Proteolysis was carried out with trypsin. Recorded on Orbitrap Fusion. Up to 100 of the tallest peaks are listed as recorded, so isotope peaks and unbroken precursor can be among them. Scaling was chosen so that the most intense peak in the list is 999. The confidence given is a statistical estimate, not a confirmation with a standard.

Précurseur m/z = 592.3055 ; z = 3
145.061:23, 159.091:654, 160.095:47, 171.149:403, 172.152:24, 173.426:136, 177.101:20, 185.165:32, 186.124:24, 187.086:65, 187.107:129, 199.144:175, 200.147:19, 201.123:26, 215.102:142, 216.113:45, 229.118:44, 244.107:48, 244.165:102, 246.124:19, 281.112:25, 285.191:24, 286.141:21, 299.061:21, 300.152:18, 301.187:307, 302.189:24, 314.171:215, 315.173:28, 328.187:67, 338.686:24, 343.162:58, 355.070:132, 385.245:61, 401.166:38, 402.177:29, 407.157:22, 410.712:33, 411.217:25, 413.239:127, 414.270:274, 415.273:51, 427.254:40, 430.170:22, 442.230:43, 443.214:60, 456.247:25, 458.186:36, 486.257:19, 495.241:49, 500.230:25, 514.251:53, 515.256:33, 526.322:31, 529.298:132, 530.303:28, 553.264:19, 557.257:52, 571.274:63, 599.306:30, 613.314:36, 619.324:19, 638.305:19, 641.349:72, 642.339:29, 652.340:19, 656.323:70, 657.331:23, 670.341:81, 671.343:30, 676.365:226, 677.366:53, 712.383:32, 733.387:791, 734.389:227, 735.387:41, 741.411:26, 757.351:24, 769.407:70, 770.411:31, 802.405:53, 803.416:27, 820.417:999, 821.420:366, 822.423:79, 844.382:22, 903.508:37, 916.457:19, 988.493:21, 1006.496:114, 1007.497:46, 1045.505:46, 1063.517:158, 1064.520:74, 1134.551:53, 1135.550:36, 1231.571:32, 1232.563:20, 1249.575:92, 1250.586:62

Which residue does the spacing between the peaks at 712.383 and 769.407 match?
The separation is 57.024, consistent with glycine (G) at residue mass 57.021.

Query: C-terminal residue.
That is lysine (K).

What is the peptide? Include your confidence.
VVDVIDAGWSGFDIGPK
Match confidence: 99%

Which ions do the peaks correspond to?
| m/z | ion |
|---|---|
| 145.06 | internal SG |
| 159.09 | imm. W |
| 160.10 | imm. W iso1 |
| 171.15 | a2 |
| 172.15 | a2 iso1 |
| 187.11 | internal VD-CO |
| 199.14 | b2 |
| 200.15 | b2 iso1 |
| 201.12 | internal ID-CO |
| 215.10 | internal VD |
| 216.11 | internal GW-CO |
| 229.12 | internal ID |
| 244.11 | internal GW |
| 244.17 | y2 |
| 286.14 | internal DIG |
| 300.15 | internal IDA |
| 301.19 | y3 |
| 302.19 | y3 iso1 |
| 314.17 | b3 |
| 315.17 | b3 iso1 |
| 328.19 | internal DVI |
| 338.69 | y6++ |
| 385.25 | a4 |
| 402.18 | internal AGWS |
| 407.16 | internal SGFD |
| 410.71 | y8++ |
| 411.22 | y8++ iso1 |
| 413.24 | b4 |
| 414.27 | y4 |
| 415.27 | y4 iso1 |
| 427.25 | internal VDVI |
| 430.17 | internal DAGW |
| 443.21 | internal DVID |
| 495.24 | y9-NH3++ |
| 526.32 | b5 |
| 529.30 | y5 |
| 530.30 | y5 iso1 |
| 641.35 | b6 |
| 676.37 | y6 |
| 677.37 | y6 iso1 |
| 712.38 | b7 |
| 733.39 | y7 |
| 734.39 | y7 iso1 |
| 735.39 | y7 iso2 |
| 741.41 | a8 |
| 769.41 | b8 |
| 770.41 | b8 iso1 |
| 802.41 | y8-H2O |
| 803.42 | y8-H2O iso1 |
| 820.42 | y8 |
| 821.42 | y8 iso1 |
| 822.42 | y8 iso2 |
| 988.49 | y9-H2O |
| 1006.50 | y9 |
| 1007.50 | y9 iso1 |
| 1045.51 | y10-H2O |
| 1063.52 | y10 |
| 1064.52 | y10 iso1 |
| 1134.55 | y11 |
| 1135.55 | y11 iso1 |
| 1231.57 | y12-H2O |
| 1249.58 | y12 |
| 1250.59 | y12 iso1 |